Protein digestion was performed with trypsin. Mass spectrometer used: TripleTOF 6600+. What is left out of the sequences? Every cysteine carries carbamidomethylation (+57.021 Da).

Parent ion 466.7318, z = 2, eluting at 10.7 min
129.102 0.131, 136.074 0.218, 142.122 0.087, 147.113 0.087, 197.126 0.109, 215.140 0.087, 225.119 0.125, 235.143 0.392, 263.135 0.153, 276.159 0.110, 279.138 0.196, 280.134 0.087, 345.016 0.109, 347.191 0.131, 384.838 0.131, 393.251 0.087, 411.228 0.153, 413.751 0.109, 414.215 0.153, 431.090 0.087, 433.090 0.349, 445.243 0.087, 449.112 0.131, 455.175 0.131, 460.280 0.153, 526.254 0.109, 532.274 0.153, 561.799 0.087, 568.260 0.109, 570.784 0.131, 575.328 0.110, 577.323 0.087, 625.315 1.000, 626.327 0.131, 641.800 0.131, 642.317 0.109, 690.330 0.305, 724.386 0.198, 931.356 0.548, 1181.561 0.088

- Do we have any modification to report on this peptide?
  No, none.

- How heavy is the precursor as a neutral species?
  M = (m/z − 1.00728) × 2 = 931.449 Da.

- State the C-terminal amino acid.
  K (lysine).

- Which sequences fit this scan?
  {"ELDDIAEK": "very strong"}

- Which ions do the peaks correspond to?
  147.113 (y1 +K) | 276.159 (y2 +E) | 347.191 (y3 +A) | 460.280 (y4 +I) | 690.330 (y6 +DD) | 129.102 (y1-H2O) | 225.119 (b2-H2O) | 455.175 (b4-H2O) | 568.260 (b5-H2O) | 215.140 (a2)

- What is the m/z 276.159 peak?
  The signal at m/z 276.159 corresponds to y2, namely the last 2 residues (EK), charge 1+.

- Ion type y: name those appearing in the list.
  y1, y2, y3, y4 and y6.

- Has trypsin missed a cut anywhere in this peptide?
  Count: 0.

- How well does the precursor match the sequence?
  The calculated m/z comes out at 466.7322, for an error of -0.9 ppm.